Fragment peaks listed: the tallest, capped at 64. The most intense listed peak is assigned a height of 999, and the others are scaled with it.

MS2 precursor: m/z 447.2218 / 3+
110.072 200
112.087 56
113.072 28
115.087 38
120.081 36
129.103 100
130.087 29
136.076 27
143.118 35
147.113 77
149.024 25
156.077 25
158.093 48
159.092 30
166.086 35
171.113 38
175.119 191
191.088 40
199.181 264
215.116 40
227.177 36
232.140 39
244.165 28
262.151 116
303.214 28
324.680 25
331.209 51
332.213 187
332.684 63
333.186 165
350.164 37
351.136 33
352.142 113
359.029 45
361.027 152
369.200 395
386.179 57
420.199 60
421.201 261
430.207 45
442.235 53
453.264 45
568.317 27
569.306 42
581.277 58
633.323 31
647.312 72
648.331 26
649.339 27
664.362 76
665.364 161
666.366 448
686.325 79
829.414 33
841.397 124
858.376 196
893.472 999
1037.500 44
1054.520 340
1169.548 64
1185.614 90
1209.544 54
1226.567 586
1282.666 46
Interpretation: IGN[+0.9840]GRPYPDHGR
ID confidence: secure, 99%
Other contenders: none
PTMs: deamidation on N3
Formula: C57H86N20O18
Precursor error: +0.5 ppm
Explained intensity: 38%
Bond coverage: 8 of 11
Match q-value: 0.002
Protein match: Type II toxin-antitoxin system VapB family antitoxin (SRIMR7_18385, A0ABY3Z1D0)
Organism: Streptomyces rimosus
Fragment matches: 110.07 (Imm-H); 112.09 (Imm-R-NH3); 136.08 (Imm-Y); 143.12 (a(2)+); 158.09 (y(1)-NH3+); 171.11 (b(2)+); 175.12 (y(1)+); 215.12 (y(2)-NH3+); 232.14 (y(2)+); 369.20 (y(3)+); 386.18 (internal GN[+0.9840]GR); 421.20 (y(7)++); 581.28 (y(5)+); 841.40 (y(7)+); 1037.50 (y(9)-NH3+); 1054.52 (y(9)+); 1169.55 (y(10)+); 1209.54 (y(11)-NH3+); 1226.57 (y(11)+)

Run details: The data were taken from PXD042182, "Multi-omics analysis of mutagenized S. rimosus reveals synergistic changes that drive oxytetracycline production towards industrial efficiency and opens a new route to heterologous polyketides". The sample analysed here came from Streptomyces rimosus subsp. rimosus. Protease: trypsin. The peptides were measured on Q Exactive HF. Fragment peaks have been charge-reduced to 1+ wherever their charge could be determined.